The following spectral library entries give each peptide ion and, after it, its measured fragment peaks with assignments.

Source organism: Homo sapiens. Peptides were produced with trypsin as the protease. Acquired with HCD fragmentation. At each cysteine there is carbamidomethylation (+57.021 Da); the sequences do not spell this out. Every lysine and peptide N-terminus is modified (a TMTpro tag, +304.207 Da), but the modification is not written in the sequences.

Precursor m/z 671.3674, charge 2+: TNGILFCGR
110.071(14%)
112.087(9%) imm R-NH3
120.081(23%) imm F
158.092(12%) y1-NH3
175.119(26%) y1
230.171(21%)
232.140(9%) y2
233.183(11%)
305.215(21%) tag ion
375.144(14%) y3-NH3
390.305(6%)
392.171(8%) y3
406.263(9%) b1
418.300(9%)
451.321(23%)
522.213(8%) y4-NH3
539.239(9%) y4
577.327(21%) b3
652.321(11%) y5
662.418(13%) a4
690.411(34%) b4
778.407(9%)
803.495(27%) b5
822.428(11%) y7
891.494(7%)
919.443(6%) y8-NH3
936.468(15%) y8
1037.502(7%)
1109.542(6%)
1112.549(9%)
1163.560(18%)
1167.571(13%)
1169.575(13%)
1179.578(25%)
1180.580(83%)
1181.581(100%)
1184.591(61%)
1185.595(69%)
1186.598(75%)
1212.586(6%)
Estimated confidence: 99%

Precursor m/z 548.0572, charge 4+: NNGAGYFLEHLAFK
110.071(50%) imm H
120.081(59%) imm F
136.076(100%) imm Y
193.097(23%) internal GY-CO
221.092(5%) internal GY
221.104(5%)
223.155(10%) internal HL-CO
230.171(6%)
233.165(6%)
249.098(7%) internal EH-H2O
251.150(12%) internal HL
253.157(6%)
258.641(12%)
267.109(14%) internal EH
267.154(34%)
295.665(21%)
305.216(13%) tag ion
368.160(10%) internal GYF
380.193(20%) internal LEH
419.259(84%) b1
451.321(34%) y1
460.289(10%) y5^2+
499.267(5%)
527.261(9%) internal FLEH
533.301(12%) b2
562.328(5%) a3
573.295(6%) b3-NH3
590.323(64%) b3
598.389(44%) y2
633.364(8%) a4
640.343(6%)
655.387(8%)
661.359(15%) b4
669.426(69%) y3
701.355(13%) b5-NH3
718.381(29%) b5
747.345(7%)
765.429(6%)
782.510(30%) y4
919.568(8%) y5
Estimated confidence: 99%